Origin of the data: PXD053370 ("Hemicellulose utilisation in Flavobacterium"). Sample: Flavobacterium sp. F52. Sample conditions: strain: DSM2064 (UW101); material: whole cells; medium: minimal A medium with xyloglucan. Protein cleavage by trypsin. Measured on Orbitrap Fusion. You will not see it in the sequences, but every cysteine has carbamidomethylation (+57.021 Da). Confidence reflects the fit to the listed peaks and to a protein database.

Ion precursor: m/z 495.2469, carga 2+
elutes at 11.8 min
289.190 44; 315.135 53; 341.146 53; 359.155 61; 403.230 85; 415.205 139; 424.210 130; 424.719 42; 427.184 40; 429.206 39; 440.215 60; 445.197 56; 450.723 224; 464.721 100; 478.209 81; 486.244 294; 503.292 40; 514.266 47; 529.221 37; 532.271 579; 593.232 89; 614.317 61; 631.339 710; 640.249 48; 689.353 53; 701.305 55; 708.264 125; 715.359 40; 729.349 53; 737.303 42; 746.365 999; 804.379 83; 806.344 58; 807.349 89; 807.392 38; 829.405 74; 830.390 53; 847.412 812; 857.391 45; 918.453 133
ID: AATDVENAAK
How sure: 0.99
Modified residues: none | Formula: C40H68N12O17 | Matched intensity: 78% | Bonds covered: 7 of 9 | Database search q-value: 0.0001 | Observed mass: 988.479 Da | Order not fixed by the main ion series: A8-K10
Assignments: 341.146 b4-18, 359.155 b4, 403.230 y4, 415.205 y8-18^2+, 424.210 y8^2+, 440.215 b5-18, 450.723 y9-18^2+, 486.244 prec-18^2+, 514.266 y5-18, 532.271 y5, 614.317 y6-17, 631.339 y6, 701.305 b7, 746.365 y7, 829.405 y8-18, 830.390 y8-17, 847.412 y8, 918.453 y9